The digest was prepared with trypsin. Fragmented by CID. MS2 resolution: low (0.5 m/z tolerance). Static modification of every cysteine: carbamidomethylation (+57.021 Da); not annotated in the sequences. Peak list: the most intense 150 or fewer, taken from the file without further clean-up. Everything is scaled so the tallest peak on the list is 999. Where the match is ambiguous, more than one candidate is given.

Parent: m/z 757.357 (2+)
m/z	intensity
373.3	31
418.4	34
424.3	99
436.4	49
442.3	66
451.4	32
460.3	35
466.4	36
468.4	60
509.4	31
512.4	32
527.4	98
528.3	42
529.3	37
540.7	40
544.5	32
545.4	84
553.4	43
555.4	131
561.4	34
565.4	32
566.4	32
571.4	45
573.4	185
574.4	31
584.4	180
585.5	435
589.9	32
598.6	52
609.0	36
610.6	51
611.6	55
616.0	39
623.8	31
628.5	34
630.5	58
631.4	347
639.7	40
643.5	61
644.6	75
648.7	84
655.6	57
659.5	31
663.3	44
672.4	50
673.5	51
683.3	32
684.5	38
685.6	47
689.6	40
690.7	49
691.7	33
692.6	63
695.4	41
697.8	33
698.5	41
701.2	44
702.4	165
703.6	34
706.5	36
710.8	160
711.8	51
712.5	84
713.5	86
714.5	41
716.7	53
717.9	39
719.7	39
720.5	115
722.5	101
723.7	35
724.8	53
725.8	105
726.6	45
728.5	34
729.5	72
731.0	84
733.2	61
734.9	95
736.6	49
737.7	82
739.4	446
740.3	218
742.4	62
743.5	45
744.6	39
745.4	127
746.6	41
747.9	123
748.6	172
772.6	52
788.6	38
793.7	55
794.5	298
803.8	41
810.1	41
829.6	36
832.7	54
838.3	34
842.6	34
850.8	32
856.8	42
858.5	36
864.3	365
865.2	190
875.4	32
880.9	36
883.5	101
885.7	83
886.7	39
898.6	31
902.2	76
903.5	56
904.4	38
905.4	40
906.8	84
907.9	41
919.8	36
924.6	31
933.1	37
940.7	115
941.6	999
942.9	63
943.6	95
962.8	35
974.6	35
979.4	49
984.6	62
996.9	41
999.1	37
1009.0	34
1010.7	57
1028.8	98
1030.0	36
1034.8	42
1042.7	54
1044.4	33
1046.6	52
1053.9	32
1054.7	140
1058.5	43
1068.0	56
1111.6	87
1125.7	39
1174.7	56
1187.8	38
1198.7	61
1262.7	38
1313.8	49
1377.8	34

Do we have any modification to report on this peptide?
Yes. To report: a heavy SILAC label on K13.

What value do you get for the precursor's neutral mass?
Mass (neutral) 1512.699 Da, computed as (m/z − 1.00728) × 2.

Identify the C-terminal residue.
K, lysine.

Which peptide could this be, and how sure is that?
1) EADSGIFYYQNAK(+8) - 99%

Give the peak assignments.
941.6: y7, 631.4: y5, 794.5: y6, 573.4: b6, 748.6: prec-H2O^2+, 702.4: b7-H2O, 1054.7: y8, 555.4: b6-H2O, 720.5: b7, 883.5: b8, 1111.6: y9, 442.3: b5-H2O, 1198.7: y10, 468.4: y4, 1174.7: b10, 1046.6: b9, 1313.8: y11, 460.3: b5, 703.6: b7-H2O isotope, 451.4: y4-NH3, 574.4: b6 isotope, 924.6: y7-NH3

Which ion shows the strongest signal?
The signal at m/z 941.6 corresponds to y7, namely the last 7 residues (FYYQNAK), charge 1+.

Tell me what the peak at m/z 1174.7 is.
m/z 1174.7 is assigned as b10, that is, the first 10 residues (EADSGIFYYQ), charge 1+.